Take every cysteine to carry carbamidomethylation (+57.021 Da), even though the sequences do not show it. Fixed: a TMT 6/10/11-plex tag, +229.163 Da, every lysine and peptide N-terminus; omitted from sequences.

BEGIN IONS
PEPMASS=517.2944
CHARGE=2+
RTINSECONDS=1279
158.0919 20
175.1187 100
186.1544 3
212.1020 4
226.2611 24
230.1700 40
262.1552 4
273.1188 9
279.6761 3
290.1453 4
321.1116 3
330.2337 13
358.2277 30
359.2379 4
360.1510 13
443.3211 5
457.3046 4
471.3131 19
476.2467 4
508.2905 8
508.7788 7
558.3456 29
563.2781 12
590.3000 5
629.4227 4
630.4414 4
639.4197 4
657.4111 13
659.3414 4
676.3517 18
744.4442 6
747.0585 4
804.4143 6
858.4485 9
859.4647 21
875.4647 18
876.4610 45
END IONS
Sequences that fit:
#1 QLSVSDR [0.98]
Modified residues: only the fixed ones | Monoisotopic mass: 1032.5767 Da | Error: -2.3 ppm | Cleavages seen: 6 of 6 | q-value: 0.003 | Protein: Ubiquitin carboxyl-terminal hydrolase 24 (USP24, Q9UPU5) | Taxon: Homo sapiens | Precursor neutral mass: 1032.574 Da | Stretches of unproven order: none
Ion assignments:
158.0919: y1-NH3
175.1187: y1
230.1700: cleaved tag
273.1188: y2-NH3
290.1453: y2
330.2337: a1
358.2277: b1
360.1510: y3-NH3
443.3211: a2
471.3131: b2
476.2467: y4
508.2905: prec-H2O++
508.7788: prec-NH3++
558.3456: b3
563.2781: y5
657.4111: b4
659.3414: y6-NH3
744.4442: b5
859.4647: b6

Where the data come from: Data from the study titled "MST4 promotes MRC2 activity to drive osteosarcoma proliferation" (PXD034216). Sample organism: Homo sapiens. Experimental condition: strain: SaOS-2; material: osteosarcoma cells; tmt mix: MST4 overexpression and empty vector control, three replicates each. The peptides result from digestion with trypsin. Measured on Orbitrap Fusion (HCD).